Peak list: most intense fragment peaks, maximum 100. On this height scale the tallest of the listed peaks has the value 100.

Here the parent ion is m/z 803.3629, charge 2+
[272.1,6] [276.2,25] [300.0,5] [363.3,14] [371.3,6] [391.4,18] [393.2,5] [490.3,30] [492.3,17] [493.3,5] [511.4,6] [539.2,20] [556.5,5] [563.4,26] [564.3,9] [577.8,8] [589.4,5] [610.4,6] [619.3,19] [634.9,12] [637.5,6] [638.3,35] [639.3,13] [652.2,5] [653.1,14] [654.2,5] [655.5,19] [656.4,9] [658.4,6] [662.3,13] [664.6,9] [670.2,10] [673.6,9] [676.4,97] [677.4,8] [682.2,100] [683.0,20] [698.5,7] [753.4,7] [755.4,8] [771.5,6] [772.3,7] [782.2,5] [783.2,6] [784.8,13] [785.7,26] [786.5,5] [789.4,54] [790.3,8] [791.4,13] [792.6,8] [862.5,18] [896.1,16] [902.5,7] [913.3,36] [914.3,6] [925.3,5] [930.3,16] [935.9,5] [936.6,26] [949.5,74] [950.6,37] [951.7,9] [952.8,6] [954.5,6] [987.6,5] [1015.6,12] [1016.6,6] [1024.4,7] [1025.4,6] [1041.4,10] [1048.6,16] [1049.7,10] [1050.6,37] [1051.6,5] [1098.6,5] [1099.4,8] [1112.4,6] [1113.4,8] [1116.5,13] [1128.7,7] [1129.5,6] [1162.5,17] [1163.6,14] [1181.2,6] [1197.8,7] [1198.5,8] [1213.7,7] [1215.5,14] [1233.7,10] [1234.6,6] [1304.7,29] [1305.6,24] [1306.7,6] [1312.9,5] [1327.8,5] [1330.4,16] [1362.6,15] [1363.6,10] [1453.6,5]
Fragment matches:
m/z 276.2: y2
m/z 391.4: y3
m/z 490.3: y4
m/z 619.3: y5
m/z 676.4: y6
m/z 789.4: y7
m/z 936.6: y8
m/z 1050.6: y9
m/z 1213.7: y10
m/z 1327.8: y11
m/z 664.6: y11^2+
m/z 393.2: b3
m/z 670.2: b5
m/z 987.6: b8
m/z 1116.5: b9
m/z 1215.5: b10
m/z 658.4: y6-H2O
m/z 771.5: y7-H2O
m/z 539.2: b4-NH3
m/z 652.2: b5-H2O
m/z 1098.6: b9-H2O
m/z 1198.5: b10-NH3
m/z 902.5: a7
m/z 677.4: y6 iso1
m/z 790.3: y7 iso1
m/z 1051.6: y9 iso1
Rank 1: YDNYNFLGEVDTR
Reliability: 0.99
Not ruled out: none
Modifications: none; Chemical formula: C71H100N18O25; Calculated monoisotopic mass: 1604.7107 Da; Cleavages seen: 10 of 12; Neutral mass: 1604.711 Da; Residues the ladder does not order: Y1-D2, T12-R13

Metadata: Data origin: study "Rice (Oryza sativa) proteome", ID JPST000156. The biological material was derived from Oryza sativa. Sample details: material: undifferentiated cultured cells; extract: tryptic digest. Proteolysis: trypsin. Instrument = LTQ Orbitrap. The fragment scans are low resolution (about ±0.5 m/z).